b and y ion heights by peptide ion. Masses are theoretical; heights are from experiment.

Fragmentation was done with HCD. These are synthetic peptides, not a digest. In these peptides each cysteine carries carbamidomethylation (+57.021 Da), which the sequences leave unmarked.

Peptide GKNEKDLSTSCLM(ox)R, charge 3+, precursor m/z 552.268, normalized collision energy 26
175.119 10 y1
298.138 12 y4^2
300.167 11 b3
322.154 14 y2
336.669 6 b6^2
341.654 27 y5^2
392.178 25 y6^2
393.211 25 b7^2
429.209 5 b4
435.238 29 y3
435.694 11 y7^2
436.727 35 b8^2
487.251 20 b9^2
492.236 3 y8^2
530.767 10 b10^2
595.269 58 y4
672.331 20 b6
678.318 20 y11^2
682.301 100 y5
740.842 5 b13^2
783.349 57 y6
785.415 34 b7
870.381 29 y7
872.447 33 b8
973.495 11 b9
1060.527 5 b10

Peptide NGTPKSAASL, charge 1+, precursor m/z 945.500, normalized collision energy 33
172.072 6 b2
219.134 4 y2
273.119 11 b3
290.171 3 y3
370.172 2 b4
448.240 3 y5
498.267 3 b5
576.335 8 y6
585.299 19 b6
656.336 16 b7
673.388 100 y7
727.373 14 b8
774.436 4 y8
814.405 6 b9
831.457 3 y9

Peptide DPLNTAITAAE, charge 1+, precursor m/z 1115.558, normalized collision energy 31
213.087 10 b2
219.098 6 y2
326.171 24 b3
391.182 5 y4
440.214 33 b4
541.262 46 b5
612.299 100 b6
725.383 40 b7
826.430 15 b8
897.468 11 b9

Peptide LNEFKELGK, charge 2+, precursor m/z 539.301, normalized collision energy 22
147.113 18 y1
204.134 26 y2
228.134 57 b2
317.218 49 y3
357.177 28 b3
425.737 16 y7^2
446.261 19 y4
482.759 100 y8^2
504.245 11 b4
574.356 18 y5
632.340 5 b5
721.424 46 y6
761.383 32 b6
850.467 67 y7
874.467 15 b7
931.488 12 b8
964.510 13 y8